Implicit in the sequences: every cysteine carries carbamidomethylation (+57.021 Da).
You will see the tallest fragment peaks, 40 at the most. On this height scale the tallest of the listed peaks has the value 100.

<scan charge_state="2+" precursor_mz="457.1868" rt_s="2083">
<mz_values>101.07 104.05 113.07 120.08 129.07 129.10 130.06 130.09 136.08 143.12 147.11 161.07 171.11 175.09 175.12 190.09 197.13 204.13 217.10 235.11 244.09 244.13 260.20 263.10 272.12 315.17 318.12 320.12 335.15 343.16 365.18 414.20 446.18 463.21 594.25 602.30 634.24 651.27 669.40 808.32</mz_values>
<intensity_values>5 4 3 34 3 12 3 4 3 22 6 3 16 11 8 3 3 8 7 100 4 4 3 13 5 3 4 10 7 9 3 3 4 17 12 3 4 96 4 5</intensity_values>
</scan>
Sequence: DFGMQCR
P(correct): 0.99
Precursor error: +0.9 ppm; Matched intensity: 68%; Bond coverage: 5 of 6; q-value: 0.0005; Source protein: NAD-dependent epimerase/dehydratase domain-containing protein (AXG93_464s1100, A0A176WQI7); Observed mass: 912.359 Da; Order not fixed by the main ion series: D1-F2
Interpreted peaks: 101.07 is Q immonium | 104.05 is M immonium | 120.08 is F immonium | 175.12 is y1 | 235.11 is a2 | 263.10 is b2 | 318.12 is y2-17 | 320.12 is b3 | 335.15 is y2 | 446.18 is y3-17 | 463.21 is y3 | 594.25 is y4 | 634.24 is y5-17 | 651.27 is y5

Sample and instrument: The sample was taken from Marchantia polymorpha. Recorded for this sample: run type: fraction series; material: thallus with rhizoids; pooled conditions: Tak-1, Tak-2, Mpfer-1, Mpmri-1; extract: strong cation exchange fractionation; fraction: SCX fraction 5. Proteins were proteolysed with trypsin. MS/MS on Q Exactive Plus, fragmentation by HCD.